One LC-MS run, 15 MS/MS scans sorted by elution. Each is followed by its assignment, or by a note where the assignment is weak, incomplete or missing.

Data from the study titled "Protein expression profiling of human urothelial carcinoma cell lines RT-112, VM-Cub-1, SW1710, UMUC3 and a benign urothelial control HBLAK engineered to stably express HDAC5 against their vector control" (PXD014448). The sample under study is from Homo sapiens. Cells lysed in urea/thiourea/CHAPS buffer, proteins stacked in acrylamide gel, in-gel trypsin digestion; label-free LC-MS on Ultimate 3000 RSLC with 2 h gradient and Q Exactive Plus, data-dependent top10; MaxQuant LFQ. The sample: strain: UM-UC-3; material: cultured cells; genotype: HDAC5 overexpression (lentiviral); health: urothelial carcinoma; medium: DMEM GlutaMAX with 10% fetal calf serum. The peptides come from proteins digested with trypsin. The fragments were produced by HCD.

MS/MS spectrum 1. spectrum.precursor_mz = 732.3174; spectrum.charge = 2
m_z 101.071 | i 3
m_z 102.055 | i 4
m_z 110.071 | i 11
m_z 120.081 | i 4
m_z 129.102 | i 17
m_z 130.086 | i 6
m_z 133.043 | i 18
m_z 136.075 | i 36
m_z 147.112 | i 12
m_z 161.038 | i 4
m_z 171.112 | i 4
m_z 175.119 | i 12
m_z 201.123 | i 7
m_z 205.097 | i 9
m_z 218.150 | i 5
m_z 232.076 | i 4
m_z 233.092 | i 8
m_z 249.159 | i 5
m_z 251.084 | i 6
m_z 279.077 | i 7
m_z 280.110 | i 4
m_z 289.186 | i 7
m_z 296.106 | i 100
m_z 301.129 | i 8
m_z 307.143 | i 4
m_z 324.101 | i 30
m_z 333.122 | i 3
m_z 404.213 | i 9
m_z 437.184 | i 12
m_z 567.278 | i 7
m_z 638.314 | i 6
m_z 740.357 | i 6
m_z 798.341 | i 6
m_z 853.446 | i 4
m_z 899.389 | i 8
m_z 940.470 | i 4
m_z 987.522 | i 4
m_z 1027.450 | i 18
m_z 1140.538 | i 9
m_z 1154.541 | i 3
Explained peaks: y1 (147.11); y2 (218.15); y3 (289.19); y4 (404.21); y5 (567.28); y6 (638.31); y7 (798.34); y8 (899.39); y10 (1027.45); y11 (1140.54); b2 (324.10); b3 (437.18); y1-H2O (129.10); y1-NH3 (130.09); y2-NH3 (201.12); a1 (133.04); a2 (296.11); internal-LG (171.11); internal-C(cam)A (232.08); internal-ATC(cam) (333.12); imm(Y) (136.08)
Likeliest peptide: C(cam)YLGATC(cam)AYDAAK
How sure: 0.99
Chemical formula: C62H94N16O21S2
Mass error: -1.3 ppm
Explained intensity: 74%

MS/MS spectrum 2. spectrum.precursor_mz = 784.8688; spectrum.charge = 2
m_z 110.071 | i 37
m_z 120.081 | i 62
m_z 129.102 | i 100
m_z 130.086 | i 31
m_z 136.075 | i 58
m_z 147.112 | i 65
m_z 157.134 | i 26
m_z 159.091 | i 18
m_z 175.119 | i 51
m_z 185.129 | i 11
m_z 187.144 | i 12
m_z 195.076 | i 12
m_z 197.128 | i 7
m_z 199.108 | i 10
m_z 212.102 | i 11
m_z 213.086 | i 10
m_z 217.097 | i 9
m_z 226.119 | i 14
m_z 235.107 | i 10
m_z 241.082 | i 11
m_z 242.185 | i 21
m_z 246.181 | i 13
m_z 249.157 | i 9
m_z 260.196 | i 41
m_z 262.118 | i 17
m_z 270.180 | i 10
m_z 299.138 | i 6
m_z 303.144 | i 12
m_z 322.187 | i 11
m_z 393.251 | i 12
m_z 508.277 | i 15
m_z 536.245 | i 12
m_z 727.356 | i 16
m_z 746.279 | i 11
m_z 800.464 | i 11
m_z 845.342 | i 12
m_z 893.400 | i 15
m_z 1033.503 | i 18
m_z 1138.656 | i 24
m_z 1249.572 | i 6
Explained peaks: y8 (1033.50); y10 (1249.57); b4 (536.25); b7 (893.40); b2-NH3 (303.14); imm(Y) (136.08); imm(W) (159.09)
Likeliest peptide: YRTDEVEVTWRD
How sure: 0.90
Chemical formula: C68H101N19O24
Mass error: -2.3 ppm
Explained intensity: 16%

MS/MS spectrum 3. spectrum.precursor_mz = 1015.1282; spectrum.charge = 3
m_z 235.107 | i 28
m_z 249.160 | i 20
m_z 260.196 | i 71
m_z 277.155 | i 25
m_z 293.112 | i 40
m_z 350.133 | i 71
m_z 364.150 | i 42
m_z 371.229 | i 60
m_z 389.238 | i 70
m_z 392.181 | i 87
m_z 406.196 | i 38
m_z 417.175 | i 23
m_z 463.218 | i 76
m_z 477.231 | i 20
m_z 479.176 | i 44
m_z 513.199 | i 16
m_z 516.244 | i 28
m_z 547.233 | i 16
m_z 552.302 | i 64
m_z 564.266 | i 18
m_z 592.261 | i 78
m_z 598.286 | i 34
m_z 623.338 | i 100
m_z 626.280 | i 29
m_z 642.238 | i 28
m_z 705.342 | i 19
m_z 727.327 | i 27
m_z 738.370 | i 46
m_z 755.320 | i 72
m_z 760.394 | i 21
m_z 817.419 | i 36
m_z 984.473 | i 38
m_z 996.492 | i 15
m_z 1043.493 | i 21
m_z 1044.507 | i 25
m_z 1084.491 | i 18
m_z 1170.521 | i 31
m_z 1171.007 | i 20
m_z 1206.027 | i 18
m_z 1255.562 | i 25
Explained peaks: y8 (760.39); y9 (817.42); y23 2+ (1084.49); y25 2+ (1170.52); y26 2+ (1206.03); y27 2+ (1255.56); b4-H2O (417.18); b5-H2O (516.24)
Likeliest peptide: ADFTVVAGDEGSSTTGGSSEENKGPSGSAVSR
How sure: 0.60
Close rivals: something else (0.40)

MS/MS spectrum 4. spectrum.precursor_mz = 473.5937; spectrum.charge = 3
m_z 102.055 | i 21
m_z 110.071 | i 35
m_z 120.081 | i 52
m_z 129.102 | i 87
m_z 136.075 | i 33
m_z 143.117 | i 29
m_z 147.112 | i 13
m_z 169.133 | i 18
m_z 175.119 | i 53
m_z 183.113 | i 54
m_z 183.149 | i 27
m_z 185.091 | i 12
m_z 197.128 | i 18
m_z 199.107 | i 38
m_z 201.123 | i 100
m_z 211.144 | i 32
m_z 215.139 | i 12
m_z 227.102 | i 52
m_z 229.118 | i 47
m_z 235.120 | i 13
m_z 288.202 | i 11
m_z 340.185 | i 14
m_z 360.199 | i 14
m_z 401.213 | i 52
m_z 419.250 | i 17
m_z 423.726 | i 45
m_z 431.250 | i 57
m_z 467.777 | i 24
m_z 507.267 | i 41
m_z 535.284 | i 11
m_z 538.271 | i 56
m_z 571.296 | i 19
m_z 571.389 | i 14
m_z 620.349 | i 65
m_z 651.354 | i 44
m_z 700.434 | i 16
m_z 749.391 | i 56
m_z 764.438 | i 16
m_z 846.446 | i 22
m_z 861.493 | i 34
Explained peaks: y1 (175.12); y3 (401.21); y4 (538.27); y5 (651.35); y6 (764.44); y7 (861.49); y7 2+ (431.25); b2 (229.12); a1 (102.06); a2 (201.12); imm(H) (110.07)
Likeliest peptide: EVVETPLLHPER
How sure: 0.99
Chemical formula: C63H103N17O20
Mass error: +1.9 ppm
Explained intensity: 38%

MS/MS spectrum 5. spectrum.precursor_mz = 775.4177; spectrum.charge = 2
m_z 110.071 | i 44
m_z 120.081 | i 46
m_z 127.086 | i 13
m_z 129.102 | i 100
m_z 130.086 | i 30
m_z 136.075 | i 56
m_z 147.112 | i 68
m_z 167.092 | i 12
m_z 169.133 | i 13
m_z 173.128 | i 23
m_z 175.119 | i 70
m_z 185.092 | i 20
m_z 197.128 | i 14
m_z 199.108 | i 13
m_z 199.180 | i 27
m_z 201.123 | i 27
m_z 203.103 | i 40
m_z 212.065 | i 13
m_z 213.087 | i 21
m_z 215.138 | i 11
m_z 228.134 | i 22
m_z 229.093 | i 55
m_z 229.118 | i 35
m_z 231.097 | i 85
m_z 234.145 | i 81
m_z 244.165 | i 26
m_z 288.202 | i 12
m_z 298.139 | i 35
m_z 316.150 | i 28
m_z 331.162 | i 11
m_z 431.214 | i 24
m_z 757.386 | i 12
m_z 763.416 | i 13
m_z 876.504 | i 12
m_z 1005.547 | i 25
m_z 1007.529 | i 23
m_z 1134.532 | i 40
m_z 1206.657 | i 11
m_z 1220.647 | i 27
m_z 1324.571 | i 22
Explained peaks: y1 (147.11); y2 (234.15); y7 (763.42); y8 (876.50); y11 (1206.66); b2 (231.10); b4 (431.21); y1-H2O (129.10); y1-NH3 (130.09); b2-H2O (213.09); a2 (203.10); internal-ISD-H2O (298.14); internal-ISD (316.15); internal-SDK (331.16)
Likeliest peptide: TEISDKITSELVSK
How sure: 0.99
Chemical formula: C66H116N16O26
Mass error: -2.5 ppm
Explained intensity: 44%

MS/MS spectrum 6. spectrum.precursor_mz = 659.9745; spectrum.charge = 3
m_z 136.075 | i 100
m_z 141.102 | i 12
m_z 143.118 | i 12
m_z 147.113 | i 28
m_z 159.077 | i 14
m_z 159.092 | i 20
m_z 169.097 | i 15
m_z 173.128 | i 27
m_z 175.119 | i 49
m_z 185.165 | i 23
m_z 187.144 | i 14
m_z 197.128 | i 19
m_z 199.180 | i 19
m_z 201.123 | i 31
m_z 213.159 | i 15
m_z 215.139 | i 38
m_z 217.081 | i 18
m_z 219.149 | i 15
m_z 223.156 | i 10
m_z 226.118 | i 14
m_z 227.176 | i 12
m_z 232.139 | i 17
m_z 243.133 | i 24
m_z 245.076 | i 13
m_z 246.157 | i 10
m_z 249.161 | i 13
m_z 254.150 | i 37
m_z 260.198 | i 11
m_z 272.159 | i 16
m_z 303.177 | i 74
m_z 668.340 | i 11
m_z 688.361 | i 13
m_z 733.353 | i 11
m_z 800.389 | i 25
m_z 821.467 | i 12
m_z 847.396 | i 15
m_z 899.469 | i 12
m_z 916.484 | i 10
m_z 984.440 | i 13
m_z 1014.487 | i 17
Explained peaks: y1 (175.12); y7 (733.35); y8 (847.40); y9 (984.44); b2 (243.13); a2 (215.14); imm(Y) (136.08)
Likeliest peptide: ELYPAFC(cam)IHNGGSDLER
How sure: 0.90
Chemical formula: C86H128N24O28S
Mass error: -1.7 ppm
Explained intensity: 29%

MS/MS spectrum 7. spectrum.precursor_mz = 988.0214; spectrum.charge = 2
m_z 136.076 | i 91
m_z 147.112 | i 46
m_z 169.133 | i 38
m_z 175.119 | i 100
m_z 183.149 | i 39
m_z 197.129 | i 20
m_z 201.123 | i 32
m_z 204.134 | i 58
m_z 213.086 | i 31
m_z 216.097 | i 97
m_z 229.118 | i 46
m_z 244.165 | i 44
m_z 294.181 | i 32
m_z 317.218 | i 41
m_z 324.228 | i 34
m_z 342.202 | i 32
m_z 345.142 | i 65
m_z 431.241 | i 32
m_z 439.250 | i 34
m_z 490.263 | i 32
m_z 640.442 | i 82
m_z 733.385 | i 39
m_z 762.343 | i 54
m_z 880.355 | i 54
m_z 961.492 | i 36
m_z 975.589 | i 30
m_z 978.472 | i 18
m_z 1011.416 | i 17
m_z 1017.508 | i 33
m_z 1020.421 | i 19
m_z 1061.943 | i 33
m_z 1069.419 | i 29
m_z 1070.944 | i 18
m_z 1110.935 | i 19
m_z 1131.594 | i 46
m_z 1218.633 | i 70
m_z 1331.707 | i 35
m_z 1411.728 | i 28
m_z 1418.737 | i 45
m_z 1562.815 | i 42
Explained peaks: y1 (175.12); y4 (490.26); y6 (733.39); y8 (961.49); y10 (1131.59); y11 (1218.63); y12 (1331.71); y13 (1418.74); y15 (1562.82); b2 (229.12); b3 (342.20); a2 (201.12); internal-AGS (216.10)
Likeliest peptide: IDLAGSSLSGILDKDLSDR
How sure: 0.99
Chemical formula: C83H143N23O32
Mass error: +0.7 ppm
Explained intensity: 39%

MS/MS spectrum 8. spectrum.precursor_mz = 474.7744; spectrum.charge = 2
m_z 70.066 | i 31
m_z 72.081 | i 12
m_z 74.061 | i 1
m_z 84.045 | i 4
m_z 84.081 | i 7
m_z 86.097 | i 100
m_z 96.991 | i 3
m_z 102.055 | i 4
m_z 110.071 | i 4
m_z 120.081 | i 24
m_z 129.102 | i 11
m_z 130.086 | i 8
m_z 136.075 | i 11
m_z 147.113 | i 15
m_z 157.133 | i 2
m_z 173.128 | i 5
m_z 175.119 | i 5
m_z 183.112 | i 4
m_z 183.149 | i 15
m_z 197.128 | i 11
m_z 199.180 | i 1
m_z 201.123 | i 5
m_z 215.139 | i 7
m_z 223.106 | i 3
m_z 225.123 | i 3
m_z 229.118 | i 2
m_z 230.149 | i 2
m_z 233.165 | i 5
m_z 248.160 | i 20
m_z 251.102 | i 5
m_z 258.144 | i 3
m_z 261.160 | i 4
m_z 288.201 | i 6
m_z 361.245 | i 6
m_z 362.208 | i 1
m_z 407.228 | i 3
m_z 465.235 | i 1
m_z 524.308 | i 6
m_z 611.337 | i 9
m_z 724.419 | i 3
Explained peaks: y1 (147.11); y2 (248.16); y3 (361.25); y4 (524.31); y5 (611.34); y6 (724.42); b2 (225.12); y1-H2O (129.10); y1-NH3 (130.09); y2-H2O (230.15); b4-H2O (407.23); a1 (84.05); a2 (197.13); internal-LS-CO (173.13); internal-LS-H2O (183.11); internal-LS (201.12); internal-IT (215.14); internal-SY-CO (223.11); internal-SY (251.10); internal-SYIT (465.24); imm(T) (74.06); imm(K-NH3) (84.08); imm(L/I) (86.10); imm(Y) (136.08)
Likeliest peptide: (pyro)-QLLSYITK
How sure: 0.99
Chemical formula: C45H73N9O13
Mass error: +1.5 ppm
Explained intensity: 67%

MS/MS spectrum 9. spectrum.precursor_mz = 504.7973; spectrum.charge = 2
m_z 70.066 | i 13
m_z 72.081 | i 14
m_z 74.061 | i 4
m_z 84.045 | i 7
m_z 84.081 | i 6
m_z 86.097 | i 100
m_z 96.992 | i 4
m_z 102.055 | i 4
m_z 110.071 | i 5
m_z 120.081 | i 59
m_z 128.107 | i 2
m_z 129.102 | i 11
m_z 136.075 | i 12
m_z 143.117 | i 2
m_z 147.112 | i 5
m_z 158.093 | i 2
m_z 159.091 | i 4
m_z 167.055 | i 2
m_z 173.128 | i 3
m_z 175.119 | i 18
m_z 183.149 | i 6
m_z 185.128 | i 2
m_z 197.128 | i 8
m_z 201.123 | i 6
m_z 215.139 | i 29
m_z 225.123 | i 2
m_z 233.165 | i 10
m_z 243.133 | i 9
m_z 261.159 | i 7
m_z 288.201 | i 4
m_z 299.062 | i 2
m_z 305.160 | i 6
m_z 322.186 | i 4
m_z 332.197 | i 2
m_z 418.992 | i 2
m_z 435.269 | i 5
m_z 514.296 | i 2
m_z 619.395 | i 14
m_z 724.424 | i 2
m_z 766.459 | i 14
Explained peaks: y1 (175.12); y2 (322.19); y3 (435.27); y5 (619.40); y6 (766.46); b2 (243.13); y1-NH3 (158.09); y2-NH3 (305.16); b2-H2O (225.12); a1 (102.06); a2 (215.14); internal-LA (185.13); internal-LF-CO (233.17); internal-LF (261.16); internal-FLA (332.20); imm(E-H2O) (84.05); imm(L/I) (86.10); imm(F) (120.08)
Likeliest peptide: ELFLALFR
How sure: 0.99
Chemical formula: C50H77N11O11
Mass error: -0.4 ppm
Explained intensity: 71%

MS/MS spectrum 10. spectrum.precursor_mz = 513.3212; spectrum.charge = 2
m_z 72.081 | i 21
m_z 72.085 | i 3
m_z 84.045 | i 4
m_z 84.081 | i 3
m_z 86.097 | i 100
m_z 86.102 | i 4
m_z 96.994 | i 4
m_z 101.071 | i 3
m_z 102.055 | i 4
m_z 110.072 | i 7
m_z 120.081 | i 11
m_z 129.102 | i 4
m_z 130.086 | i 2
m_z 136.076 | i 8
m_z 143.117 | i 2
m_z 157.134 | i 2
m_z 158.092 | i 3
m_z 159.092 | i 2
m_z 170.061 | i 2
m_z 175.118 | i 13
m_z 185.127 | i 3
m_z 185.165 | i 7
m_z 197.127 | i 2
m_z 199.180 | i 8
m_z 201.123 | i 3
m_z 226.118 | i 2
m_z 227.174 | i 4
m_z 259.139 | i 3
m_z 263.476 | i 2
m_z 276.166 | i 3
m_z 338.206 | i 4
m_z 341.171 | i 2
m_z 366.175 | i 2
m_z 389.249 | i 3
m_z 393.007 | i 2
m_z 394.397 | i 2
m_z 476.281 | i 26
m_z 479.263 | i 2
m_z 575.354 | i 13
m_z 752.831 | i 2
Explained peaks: y1 (175.12); y2 (276.17); y3 (389.25); y4 (476.28); y5 (575.35); b3 (338.21); y1-NH3 (158.09); y2-NH3 (259.14); a1 (84.05); a2 (197.13); internal-LL-CO (199.18); internal-SL (201.12); internal-LL (227.17); imm(V) (72.08); imm(L/I) (86.10); imm(Q) (101.07)
Likeliest peptide: (pyro)-QLLLVSLTR
How sure: 0.99
Chemical formula: C47H84N12O13
Mass error: -0.2 ppm
Explained intensity: 72%

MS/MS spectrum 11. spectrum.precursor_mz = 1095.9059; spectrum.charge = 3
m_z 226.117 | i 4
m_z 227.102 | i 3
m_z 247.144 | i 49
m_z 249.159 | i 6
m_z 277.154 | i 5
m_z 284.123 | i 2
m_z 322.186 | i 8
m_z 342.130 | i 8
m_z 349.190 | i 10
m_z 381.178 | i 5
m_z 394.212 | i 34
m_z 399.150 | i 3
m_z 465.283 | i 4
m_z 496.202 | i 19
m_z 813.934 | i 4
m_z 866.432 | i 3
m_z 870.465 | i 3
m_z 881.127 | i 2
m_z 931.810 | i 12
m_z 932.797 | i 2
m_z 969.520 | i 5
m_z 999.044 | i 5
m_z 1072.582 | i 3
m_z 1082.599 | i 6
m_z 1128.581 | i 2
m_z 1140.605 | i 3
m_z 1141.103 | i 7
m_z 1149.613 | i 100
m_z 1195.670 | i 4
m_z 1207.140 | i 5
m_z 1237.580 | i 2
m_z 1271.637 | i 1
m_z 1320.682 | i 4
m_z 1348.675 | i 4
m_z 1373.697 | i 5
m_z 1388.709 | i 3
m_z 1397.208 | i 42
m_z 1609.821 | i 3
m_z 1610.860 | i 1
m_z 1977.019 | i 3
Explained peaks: y2 (322.19); y3 2+ (226.12); y7 (866.43); y12 (1373.70); y14 2+ (813.93); y15 2+ (870.47); y18 2+ (999.04); y19 2+ (1072.58); y21 2+ (1149.61); y22 2+ (1207.14); y23 2+ (1271.64); y25 2+ (1348.68); y26 2+ (1397.21); b2 (247.14); b3 (394.21); y14-NH3 (1609.82); y21-H2O 2+ (1140.61); y21-NH3 2+ (1141.10); y26-NH3 2+ (1388.71); internal-PE (227.10); internal-GPE (284.12); internal-PED (342.13); internal-PGPE (381.18); internal-GPED (399.15); internal-PGPED (496.20)
Likeliest peptide: FVFVPGPEDPGFGSILPRPPLAESITNEFR
How sure: 0.99
Chemical formula: C154H229N37O43
Mass error: +2.7 ppm
Explained intensity: 83%

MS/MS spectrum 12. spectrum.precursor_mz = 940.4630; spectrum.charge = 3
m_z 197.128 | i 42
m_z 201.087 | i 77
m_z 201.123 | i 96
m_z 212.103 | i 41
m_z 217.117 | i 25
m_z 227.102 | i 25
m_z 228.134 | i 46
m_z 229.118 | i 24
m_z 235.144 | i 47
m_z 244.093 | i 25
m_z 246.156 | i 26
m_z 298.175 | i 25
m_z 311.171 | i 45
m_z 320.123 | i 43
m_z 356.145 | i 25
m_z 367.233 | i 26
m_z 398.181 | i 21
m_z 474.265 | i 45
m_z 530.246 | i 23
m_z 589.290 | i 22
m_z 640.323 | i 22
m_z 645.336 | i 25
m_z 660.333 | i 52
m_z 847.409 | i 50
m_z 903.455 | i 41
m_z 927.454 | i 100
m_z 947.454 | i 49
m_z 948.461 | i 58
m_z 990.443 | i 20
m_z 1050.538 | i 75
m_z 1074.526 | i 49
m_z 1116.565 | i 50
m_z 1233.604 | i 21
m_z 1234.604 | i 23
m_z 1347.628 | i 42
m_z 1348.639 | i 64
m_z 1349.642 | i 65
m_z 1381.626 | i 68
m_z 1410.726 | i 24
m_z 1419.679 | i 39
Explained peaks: y7 (927.45); y8 (1074.53); y10 (1381.63); y14 2+ (847.41)
Likeliest peptide: ILC(cam)NLC(cam)GVVPGGVVC(cam)FFPSYEYLR
How sure: 0.60
Close rivals: something else (0.40)

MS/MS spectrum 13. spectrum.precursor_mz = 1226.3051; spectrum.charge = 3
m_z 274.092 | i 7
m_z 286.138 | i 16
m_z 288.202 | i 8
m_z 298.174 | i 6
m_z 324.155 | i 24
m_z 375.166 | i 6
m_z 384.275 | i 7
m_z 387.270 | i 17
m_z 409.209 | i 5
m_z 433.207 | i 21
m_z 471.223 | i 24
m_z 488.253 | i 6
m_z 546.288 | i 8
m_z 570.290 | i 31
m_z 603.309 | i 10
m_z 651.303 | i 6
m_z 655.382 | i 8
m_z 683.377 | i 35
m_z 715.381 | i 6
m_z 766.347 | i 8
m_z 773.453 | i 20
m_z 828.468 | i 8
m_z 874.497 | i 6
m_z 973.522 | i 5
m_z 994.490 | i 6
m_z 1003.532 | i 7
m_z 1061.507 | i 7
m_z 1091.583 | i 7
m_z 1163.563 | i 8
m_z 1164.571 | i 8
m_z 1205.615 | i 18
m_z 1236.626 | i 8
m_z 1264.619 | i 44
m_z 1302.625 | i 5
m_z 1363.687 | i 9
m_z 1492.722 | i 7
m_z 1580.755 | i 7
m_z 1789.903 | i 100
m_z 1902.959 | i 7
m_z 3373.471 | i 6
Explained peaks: y2 (288.20); y3 (387.27); y7 (773.45); y8 (874.50); y9 (1003.53); y10 (1163.56); y11 (1264.62); y12 (1363.69); y13 (1492.72); y16 (1789.90); y17 (1902.96); y22 2+ (1236.63); b6 (715.38); b7 (828.47); b10 (1205.62); b8-H2O (973.52); internal-PLS (298.17); internal-PPE (324.16); internal-PNY (375.17); internal-DVPP (409.21); internal-PPEF (471.22); internal-PPEFV (570.29); internal-PPEFVI (683.38); y10 M+1 (1164.57)
Likeliest peptide: LLNPNYIYDVPPEFVIPLSEVTC(cam)ETGETVVLR
How sure: 0.90
Chemical formula: C168H262N38O52S
Mass error: +5.1 ppm
Explained intensity: 75%

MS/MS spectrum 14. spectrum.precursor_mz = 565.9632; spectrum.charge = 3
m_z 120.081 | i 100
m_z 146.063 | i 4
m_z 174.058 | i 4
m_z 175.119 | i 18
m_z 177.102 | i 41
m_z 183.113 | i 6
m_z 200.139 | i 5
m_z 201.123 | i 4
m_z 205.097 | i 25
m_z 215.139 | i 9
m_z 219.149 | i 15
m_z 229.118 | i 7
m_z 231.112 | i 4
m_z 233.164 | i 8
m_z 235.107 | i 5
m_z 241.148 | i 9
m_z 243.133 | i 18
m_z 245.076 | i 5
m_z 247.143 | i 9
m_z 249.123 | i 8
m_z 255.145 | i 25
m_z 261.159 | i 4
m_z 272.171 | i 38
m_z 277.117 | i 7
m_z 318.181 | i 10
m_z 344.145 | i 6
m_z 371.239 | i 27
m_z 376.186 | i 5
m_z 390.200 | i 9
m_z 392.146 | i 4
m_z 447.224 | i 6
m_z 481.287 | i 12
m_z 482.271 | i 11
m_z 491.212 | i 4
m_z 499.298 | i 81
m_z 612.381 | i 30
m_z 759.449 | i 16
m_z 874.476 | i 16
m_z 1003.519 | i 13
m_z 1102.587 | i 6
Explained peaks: y1 (175.12); y2 (272.17); y3 (371.24); y4 (499.30); y5 (612.38); y6 (759.45); y7 (874.48); y8 (1003.52); y9 (1102.59); b2 (205.10); b3 (318.18); b4 (447.22); y2-NH3 (255.15); y4-H2O (481.29); y4-NH3 (482.27); a2 (177.10); internal-VE-CO (201.12); internal-LE-CO (215.14); internal-FV-CO (219.15); internal-VE (229.12); internal-FL-CO (233.16); internal-LE (243.13); internal-ED (245.08); internal-FV (247.14); internal-EF-CO (249.12); internal-FL (261.16); internal-EF (277.12); internal-VED (344.15); internal-EFV (376.19); internal-FLE (390.20); internal-EDF (392.15); internal-FVED (491.21); imm(F) (120.08)
Likeliest peptide: GFLEFVEDFIQVPR
How sure: 0.99
Chemical formula: C81H118N18O22
Mass error: +0.6 ppm
Explained intensity: 94%

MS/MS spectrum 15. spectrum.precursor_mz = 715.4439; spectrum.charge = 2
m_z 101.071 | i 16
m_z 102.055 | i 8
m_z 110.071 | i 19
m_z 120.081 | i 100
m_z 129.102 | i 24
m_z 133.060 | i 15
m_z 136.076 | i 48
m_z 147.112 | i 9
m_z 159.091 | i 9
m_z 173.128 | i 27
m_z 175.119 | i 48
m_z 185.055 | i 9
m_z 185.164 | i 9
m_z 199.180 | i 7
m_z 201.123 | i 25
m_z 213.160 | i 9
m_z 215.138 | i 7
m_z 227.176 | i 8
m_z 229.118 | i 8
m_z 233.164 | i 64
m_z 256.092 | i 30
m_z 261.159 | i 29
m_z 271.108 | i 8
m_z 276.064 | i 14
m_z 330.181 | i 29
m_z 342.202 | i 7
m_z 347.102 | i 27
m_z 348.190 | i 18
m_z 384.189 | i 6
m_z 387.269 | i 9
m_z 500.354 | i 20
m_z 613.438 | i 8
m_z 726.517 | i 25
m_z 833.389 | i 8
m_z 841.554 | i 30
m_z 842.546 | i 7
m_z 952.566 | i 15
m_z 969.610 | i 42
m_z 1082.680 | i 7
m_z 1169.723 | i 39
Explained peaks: y1 (175.12); y3 (387.27); y4 (500.35); y5 (613.44); y6 (726.52); y7 (841.55); y8 (969.61); y9 (1082.68); y10 (1169.72); b2 (261.16); b3 (348.19); b3-H2O (330.18); a2 (233.16); internal-SL-CO (173.13); internal-LV-CO (185.16); internal-LL-CO (199.18); internal-SL (201.12); internal-LV (213.16); internal-LL (227.18); internal-DL (229.12); internal-DLL (342.20); imm(Q) (101.07); imm(F) (120.08)
Likeliest peptide: LFSLQDLLLLVR
How sure: 0.99
Chemical formula: C68H116N16O17
Mass error: +2.0 ppm
Explained intensity: 69%